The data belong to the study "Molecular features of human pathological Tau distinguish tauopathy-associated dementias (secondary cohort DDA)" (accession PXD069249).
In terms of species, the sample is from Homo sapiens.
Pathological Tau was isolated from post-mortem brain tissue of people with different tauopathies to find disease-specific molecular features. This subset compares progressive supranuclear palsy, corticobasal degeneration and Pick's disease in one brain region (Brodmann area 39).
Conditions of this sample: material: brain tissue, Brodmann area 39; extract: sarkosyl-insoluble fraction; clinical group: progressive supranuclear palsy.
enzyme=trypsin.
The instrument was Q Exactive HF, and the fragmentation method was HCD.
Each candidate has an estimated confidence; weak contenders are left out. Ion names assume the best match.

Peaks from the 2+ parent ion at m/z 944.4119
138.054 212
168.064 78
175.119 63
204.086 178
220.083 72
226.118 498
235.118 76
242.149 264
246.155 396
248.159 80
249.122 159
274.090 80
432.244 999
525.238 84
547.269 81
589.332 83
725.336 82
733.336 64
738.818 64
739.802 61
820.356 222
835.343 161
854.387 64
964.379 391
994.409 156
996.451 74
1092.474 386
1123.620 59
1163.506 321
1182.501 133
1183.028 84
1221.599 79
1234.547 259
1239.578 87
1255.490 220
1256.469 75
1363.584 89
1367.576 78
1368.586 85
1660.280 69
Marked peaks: 175.12 (y(1)+), 246.16 (y(2)+), 835.34 (y(7)+), 964.38 (y(8)+), 1092.47 (y(9)+), 1163.51 (y(10)+), 1234.55 (y(11)+), 1363.58 (y(12)+), 820.36 (y(14)++), 249.12 (b(2)+), 525.24 (b(4)+)
Rank 1: FTFEEAAKECENQDAR
Reliability: almost certain, 99%
PTMs: none
Molecular formula: C79H118N22O30S
Calculated monoisotopic mass: 1886.8105 Da
Bond coverage: 9 of 15
Taxon: Homo sapiens